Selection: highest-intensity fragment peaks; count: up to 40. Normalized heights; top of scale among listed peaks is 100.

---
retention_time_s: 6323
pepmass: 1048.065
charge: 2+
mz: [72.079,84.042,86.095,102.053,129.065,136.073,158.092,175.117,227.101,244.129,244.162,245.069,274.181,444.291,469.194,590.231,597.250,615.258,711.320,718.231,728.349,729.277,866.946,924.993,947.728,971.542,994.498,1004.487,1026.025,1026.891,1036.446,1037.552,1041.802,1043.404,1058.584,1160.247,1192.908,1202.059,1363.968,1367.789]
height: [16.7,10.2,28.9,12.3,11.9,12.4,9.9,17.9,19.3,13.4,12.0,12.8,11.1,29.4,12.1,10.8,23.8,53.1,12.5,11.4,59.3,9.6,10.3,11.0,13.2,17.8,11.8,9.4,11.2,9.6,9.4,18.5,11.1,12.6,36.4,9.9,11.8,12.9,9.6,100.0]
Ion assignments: y1+ = 175.117; y4+ = 444.291; y9+ = 971.542; y10+ = 1058.584; y13+ = 1367.789; b5+ = 615.258; b6+ = 728.349; b9+ = 1037.552; y1-NH3+ = 158.092; b4-H2O+ = 469.194; b5-H2O+ = 597.250; b6-NH3+ = 711.320; a1+ = 102.053; int VSG = 244.129; immonium V = 72.079; immonium L/I = 86.095
Best match: EDIEQIPLVSGDELIGIVR - 0.90
Matched intensity: 63%; Cleavages seen: 6 of 18; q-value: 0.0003; Neutral mass: 2094.115 Da; Residues whose order the peaks leave open: E1-Q5, P7-V9, G11-I15, G16-V18

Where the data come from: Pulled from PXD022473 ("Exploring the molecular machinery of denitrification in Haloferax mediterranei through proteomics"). The sample derives from Haloferax mediterranei ATCC 33500. Proteolysis: trypsin. Spectra were acquired by CID fragmentation.